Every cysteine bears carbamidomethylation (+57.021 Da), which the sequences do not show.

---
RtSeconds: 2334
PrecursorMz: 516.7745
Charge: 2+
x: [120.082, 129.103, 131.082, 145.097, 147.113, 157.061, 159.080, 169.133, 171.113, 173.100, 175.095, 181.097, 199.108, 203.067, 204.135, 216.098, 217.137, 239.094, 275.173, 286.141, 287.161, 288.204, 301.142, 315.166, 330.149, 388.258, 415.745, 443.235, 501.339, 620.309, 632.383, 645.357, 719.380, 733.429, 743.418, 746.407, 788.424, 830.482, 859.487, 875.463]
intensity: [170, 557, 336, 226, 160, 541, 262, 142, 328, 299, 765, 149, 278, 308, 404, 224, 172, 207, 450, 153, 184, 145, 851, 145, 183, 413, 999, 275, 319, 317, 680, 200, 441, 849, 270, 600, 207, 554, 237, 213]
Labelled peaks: 129.10 [y1-H2O]; 147.11 [y1]; 203.07 [b2]; 204.14 [y2]; 275.17 [y3]; 330.15 [int PTM]; 388.26 [y4]; 415.75 [y8++]; 443.24 [int PTMI]; 501.34 [y5]; 632.38 [y6]; 733.43 [y7]; 830.48 [y8]
Matches:
1. SDPTMIIAGK - high, 99%
Elemental formula: C44H77N11O15S
Monoisotopic mass: 1031.5321 Da
Explained intensity: 43%
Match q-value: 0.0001
Protein: Iron compound ABC transporter, periplasmic iron compound-binding protein (BruAb2_0476, Q578N6)
Protein positions: 268-277
Taxon: Brucella abortus
Another precursor seems to contribute: SAGVVGEVMGK, 2+, precursor 517.27. Ions: 216.10 [b3]; 315.17 [b4]; 620.31 [y6]; 719.38 [y7]; 875.46 [y9]

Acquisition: The sample derives from Brucella abortus. Protease used: trypsin. Instrument of acquisition: Q Exactive.